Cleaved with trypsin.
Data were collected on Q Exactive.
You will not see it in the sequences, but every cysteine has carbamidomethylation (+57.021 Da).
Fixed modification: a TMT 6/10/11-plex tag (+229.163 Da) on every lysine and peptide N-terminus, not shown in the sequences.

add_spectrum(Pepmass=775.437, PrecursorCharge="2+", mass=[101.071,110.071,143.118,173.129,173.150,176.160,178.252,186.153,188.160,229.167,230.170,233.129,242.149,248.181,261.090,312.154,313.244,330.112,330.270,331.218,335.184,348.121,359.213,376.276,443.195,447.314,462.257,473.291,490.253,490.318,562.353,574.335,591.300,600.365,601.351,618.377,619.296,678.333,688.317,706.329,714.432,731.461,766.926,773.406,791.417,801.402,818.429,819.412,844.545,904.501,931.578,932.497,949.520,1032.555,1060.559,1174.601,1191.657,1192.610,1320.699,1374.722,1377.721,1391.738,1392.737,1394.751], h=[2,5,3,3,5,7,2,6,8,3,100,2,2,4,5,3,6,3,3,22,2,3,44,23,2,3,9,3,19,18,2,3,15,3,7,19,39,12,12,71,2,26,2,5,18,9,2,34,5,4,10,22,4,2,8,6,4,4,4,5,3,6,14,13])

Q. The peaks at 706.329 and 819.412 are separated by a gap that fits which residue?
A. It works out to 113.083, which fits leucine or isoleucine (L/I) (residue mass 113.084).

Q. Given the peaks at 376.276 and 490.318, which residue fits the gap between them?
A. gap=114.042; residue=asparagine (N); residue mass=114.043

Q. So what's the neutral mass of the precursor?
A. 1548.859 Da [(m/z − 1.00728) × 2].

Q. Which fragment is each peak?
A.
m/z 376.276: y1 +K
m/z 490.318: y2 +N
m/z 618.377: y3 +Q
m/z 731.461: y4 +L
m/z 844.545: y5 +I
m/z 931.578: y6 +S
m/z 1191.657: y8 +ME
m/z 359.213: b1 +E
m/z 490.253: b2 +M
m/z 619.296: b3 +E
m/z 706.329: b4 +S
m/z 819.412: b5 +I
m/z 932.497: b6 +L
m/z 1060.559: b7 +Q
m/z 1174.601: b8 +N
m/z 473.291: y2-NH3
m/z 600.365: y3-H2O
m/z 601.351: y3-NH3
m/z 714.432: y4-NH3
m/z 688.317: b4-H2O
m/z 801.402: b5-H2O
m/z 331.218: a1
m/z 462.257: a2
m/z 591.300: a3
m/z 678.333: a4
m/z 791.417: a5
m/z 904.501: a6
m/z 1032.555: a7
m/z 766.926: p-NH3^2+
m/z 242.149: int(LQ)
m/z 261.090: int(ME)
m/z 330.112: int(MES-H2O)
m/z 348.121: int(MES)
m/z 101.071: imm. Q
m/z 230.170: whole tag

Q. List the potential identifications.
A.
  EMESILQNK 0.99

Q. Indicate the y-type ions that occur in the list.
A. y1, y2, y3, y4, y5, y6 and y8.